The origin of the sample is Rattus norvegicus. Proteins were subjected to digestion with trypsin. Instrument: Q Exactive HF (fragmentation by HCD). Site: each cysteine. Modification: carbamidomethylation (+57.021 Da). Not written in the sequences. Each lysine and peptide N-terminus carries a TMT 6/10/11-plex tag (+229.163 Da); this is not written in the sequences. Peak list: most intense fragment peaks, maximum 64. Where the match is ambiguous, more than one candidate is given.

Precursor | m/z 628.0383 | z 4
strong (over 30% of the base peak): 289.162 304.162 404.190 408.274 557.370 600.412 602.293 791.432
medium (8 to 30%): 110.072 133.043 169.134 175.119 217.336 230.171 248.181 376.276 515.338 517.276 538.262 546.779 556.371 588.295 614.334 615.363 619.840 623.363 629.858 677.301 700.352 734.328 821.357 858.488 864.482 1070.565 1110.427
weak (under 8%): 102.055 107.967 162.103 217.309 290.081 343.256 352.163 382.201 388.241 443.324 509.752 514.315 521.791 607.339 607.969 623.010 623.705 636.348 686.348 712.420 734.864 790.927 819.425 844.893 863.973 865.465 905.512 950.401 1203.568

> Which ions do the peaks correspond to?
- 175.119: y1
- 289.162: y3
- 404.190: y4
- 517.276: y5
- 677.301: y6
- 734.328: y7
- 821.357: y8
- 950.401: y9
- 1110.427: y10
- 509.752: b7 2+
- 538.262: b8 2+
- 1203.568: b9
- 602.293: b9 2+
- 700.352: b11 2+
- 844.893: b13 2+
- 102.055: E immonium
- 110.072: H immonium
- 133.043: C(cam) immonium
- 230.171: tag ion

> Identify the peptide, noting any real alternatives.
GYIGTHCGQPVCESGCLN[Deamidated]GGR (99%)

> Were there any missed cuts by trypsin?
There are none.

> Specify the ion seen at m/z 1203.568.
m/z 1203.568 represents b9, namely the first 9 residues (GYIGTHCGQ), charge 1+.

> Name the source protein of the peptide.
Fibrillin-1 (Fbn1, A6HPX0), residues 139 to 159.

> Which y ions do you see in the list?
y1, y3, y4, y5, y6, y7, y8, y9 and y10.